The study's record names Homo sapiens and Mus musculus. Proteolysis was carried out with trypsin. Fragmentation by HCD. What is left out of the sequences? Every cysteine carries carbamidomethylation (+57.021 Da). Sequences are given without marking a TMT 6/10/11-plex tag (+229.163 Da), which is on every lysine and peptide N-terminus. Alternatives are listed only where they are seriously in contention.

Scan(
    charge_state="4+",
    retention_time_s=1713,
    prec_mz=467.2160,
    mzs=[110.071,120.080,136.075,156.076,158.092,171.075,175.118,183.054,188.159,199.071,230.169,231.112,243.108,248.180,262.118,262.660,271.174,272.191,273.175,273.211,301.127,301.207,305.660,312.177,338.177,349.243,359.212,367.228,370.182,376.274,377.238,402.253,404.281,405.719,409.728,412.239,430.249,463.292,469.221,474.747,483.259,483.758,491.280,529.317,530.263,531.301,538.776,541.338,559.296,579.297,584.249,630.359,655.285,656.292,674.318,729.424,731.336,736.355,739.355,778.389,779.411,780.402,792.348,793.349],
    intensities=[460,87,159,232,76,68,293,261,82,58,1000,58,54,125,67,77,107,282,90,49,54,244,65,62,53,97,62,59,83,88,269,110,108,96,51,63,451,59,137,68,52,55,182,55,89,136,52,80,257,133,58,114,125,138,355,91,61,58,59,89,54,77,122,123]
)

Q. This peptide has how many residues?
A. Length: 13 residues.

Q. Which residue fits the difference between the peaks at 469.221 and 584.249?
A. Measured gap 115.028 versus residue mass 115.027: a match to aspartate (D).

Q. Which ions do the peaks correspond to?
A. {"imm H": 110.07, "imm F": 120.08, "imm Y": 136.08, "y1-NH3": 158.09, "y1": 175.12, "whole tag": 230.17, "a1": 349.24, "b1": 377.24, "y3": 469.22, "b2": 491.28, "y4": 584.25, "y5": 655.29, "y6": 792.35, "y6 M+1": 793.35}

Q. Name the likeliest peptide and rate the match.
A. FNTSEEHHADMYR
Match probability: 99%
Not ruled out: none

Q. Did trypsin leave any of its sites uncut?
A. Missed sites: 0.

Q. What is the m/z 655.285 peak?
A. At m/z 655.285: y5, corresponding to the last 5 residues (ADMYR), charge 1+.

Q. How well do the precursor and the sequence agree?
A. The error is -0.9 ppm relative to the theoretical m/z of 467.2164.